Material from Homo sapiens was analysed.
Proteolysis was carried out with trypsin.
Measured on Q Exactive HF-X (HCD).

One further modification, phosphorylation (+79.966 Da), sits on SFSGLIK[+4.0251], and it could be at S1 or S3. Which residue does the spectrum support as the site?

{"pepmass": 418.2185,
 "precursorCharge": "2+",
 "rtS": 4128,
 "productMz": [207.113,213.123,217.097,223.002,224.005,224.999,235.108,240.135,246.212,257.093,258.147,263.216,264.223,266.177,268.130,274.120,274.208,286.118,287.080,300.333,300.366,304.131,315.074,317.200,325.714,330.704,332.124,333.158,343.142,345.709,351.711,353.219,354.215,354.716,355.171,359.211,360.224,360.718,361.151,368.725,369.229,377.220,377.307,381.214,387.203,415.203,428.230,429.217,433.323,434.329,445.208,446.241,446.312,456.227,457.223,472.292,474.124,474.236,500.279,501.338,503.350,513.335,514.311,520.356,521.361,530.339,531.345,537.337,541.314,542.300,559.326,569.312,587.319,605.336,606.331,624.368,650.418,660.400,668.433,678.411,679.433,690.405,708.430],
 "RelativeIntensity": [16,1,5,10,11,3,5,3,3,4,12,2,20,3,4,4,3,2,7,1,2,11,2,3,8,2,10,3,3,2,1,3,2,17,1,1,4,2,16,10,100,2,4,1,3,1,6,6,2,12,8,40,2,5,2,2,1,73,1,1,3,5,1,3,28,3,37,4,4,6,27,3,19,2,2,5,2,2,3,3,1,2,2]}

S1 fits b2+ at 315.074, y5+ at 521.361 and y6+ at 668.433; the alternative, S3, fails to. Result: site S1, S[+79.9663]FSGLIK[+4.0251].

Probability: 99%
What each peak is: 207.113 = FS-CO internal, 217.097 = b2-H3PO4+, 235.108 = FS internal, 240.135 = SGL-H2O internal, 246.212 = y2-H2O+, 258.147 = SGL internal, 264.223 = y2+, 287.080 = a2+, 304.131 = b3-H3PO4+, 315.074 = b2+, 325.714 = y6-H2O++, 361.151 = b4-H3PO4+, 369.229 = parent-H3PO4++, 377.307 = y3+, 434.329 = y4+, 474.236 = b5-H3PO4+, 503.350 = y5-H2O+, 521.361 = y5+, 587.319 = b6-H3PO4+, 650.418 = y6-H2O+, 668.433 = y6+